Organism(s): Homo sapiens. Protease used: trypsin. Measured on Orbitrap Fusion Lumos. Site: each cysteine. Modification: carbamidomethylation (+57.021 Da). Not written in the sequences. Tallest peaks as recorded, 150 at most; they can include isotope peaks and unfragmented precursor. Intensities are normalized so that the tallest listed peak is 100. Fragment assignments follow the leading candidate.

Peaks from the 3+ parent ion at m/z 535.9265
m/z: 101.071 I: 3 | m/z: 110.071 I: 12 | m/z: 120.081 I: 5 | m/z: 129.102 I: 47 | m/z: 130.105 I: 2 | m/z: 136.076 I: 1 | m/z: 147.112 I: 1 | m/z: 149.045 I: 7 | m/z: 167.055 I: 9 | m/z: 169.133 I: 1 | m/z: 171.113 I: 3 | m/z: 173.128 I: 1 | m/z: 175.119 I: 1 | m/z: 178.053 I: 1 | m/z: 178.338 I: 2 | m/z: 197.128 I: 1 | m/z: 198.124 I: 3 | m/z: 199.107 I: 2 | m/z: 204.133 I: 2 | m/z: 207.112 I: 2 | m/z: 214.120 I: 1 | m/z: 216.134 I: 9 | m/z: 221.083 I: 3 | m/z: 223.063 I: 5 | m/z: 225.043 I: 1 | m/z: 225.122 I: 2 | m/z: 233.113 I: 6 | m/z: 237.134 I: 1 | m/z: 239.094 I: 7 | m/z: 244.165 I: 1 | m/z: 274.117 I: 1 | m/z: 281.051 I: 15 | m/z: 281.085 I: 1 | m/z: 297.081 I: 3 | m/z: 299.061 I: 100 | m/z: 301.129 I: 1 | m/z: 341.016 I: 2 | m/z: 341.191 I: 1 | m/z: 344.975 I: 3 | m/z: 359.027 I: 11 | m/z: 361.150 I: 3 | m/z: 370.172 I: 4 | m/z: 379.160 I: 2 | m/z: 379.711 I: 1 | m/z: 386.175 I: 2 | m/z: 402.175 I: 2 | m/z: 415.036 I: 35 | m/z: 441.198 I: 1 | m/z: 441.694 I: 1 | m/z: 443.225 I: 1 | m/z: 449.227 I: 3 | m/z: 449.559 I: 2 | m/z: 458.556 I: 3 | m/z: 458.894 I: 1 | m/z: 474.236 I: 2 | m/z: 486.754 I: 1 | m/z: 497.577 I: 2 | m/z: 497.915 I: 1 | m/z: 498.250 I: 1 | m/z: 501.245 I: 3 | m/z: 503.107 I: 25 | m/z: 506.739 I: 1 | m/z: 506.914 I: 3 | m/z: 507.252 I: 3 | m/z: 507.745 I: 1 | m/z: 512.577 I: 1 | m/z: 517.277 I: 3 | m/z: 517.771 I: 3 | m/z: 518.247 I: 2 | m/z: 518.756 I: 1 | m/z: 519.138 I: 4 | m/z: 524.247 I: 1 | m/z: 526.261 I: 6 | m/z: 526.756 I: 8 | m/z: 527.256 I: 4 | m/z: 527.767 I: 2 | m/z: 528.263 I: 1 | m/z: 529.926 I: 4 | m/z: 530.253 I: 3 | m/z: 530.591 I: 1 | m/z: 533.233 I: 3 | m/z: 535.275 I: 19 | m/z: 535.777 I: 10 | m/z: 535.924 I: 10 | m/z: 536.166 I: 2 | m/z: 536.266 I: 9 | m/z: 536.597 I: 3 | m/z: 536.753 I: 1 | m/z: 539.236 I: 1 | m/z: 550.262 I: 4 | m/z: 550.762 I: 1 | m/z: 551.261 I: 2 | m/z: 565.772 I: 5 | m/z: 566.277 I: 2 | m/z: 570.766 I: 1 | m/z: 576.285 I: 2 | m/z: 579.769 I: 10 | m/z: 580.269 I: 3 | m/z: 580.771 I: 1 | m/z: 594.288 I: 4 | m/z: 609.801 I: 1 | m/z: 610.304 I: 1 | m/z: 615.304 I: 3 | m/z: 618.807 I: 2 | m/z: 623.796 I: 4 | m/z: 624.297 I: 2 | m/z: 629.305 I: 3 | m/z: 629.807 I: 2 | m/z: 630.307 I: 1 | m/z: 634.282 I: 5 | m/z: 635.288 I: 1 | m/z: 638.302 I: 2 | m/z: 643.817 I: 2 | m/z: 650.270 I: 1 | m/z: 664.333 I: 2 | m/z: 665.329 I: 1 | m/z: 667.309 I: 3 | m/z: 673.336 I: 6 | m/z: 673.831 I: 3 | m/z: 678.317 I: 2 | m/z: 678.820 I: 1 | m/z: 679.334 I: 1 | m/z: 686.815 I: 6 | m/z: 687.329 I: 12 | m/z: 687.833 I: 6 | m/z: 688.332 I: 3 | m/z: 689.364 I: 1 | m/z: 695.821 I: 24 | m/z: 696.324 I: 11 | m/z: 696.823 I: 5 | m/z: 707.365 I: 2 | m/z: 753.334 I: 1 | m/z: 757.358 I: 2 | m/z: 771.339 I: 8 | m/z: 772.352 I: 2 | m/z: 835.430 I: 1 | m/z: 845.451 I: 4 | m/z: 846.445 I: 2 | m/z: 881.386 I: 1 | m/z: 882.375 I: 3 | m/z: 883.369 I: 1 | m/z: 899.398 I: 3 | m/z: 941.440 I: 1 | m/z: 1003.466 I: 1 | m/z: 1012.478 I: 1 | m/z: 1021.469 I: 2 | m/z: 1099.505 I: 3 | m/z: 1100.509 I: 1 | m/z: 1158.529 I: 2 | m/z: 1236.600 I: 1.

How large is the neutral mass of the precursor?
The value is 1604.758 Da, the product of (m/z − 1.00728) and 3.

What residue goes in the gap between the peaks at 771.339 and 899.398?
Here the gap is 128.059, a match for glutamine (Q) with its residue mass of 128.059.

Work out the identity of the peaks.
101.07 immonium Q, 110.07 immonium H, 120.08 immonium F, 136.08 immonium Y, 198.12 b2-H2O, 199.11 b2-NH3, 216.13 b2, 233.11 y2, 370.17 y3, 379.16 internal GSFS, 386.18 y6²⁺, 402.18 internal HTY, 441.20 y7-H2O²⁺, 441.69 y7-NH3²⁺, 486.75 b9²⁺, 501.25 internal TYHV, 506.74 y8²⁺, 506.91 y13³⁺, 507.25 y13³⁺ M+1, 529.93 precursor-H2O³⁺, 530.25 precursor-NH3³⁺, 530.59 precursor-NH3³⁺ M+1, 533.23 y4, 535.92 precursor³⁺, 539.24 internal HTYH, 550.26 y9²⁺, 550.76 y9²⁺ M+1, 576.29 b6-H2O, 594.29 b6, 609.80 b11-H2O²⁺, 610.30 b11-H2O²⁺ M+1, 618.81 b11²⁺, 623.80 y10²⁺, 624.30 y10²⁺ M+1, 634.28 y5, 635.29 y5 M+1, 667.31 y11²⁺, 678.32 b12-H2O²⁺, 678.82 b12-H2O²⁺ M+1, 686.82 y12-H2O²⁺, 687.33 b12²⁺, 687.83 b12²⁺ M+1, 688.33 b12²⁺ M+2, 689.36 b7-H2O, 695.82 y12²⁺, 696.32 y12²⁺ M+1, 696.82 y12²⁺ M+2, 707.37 b7, 753.33 y6-H2O, 771.34 y6, 835.43 b8, 881.39 y7-H2O, 882.38 y7-NH3, 899.40 y7, 1012.48 y8, 1099.51 y9, 1100.51 y9 M+1, 1236.60 b11

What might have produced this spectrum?
SKGSFSIQHTYHVD
Conf.: 99%
Runners-up: nothing close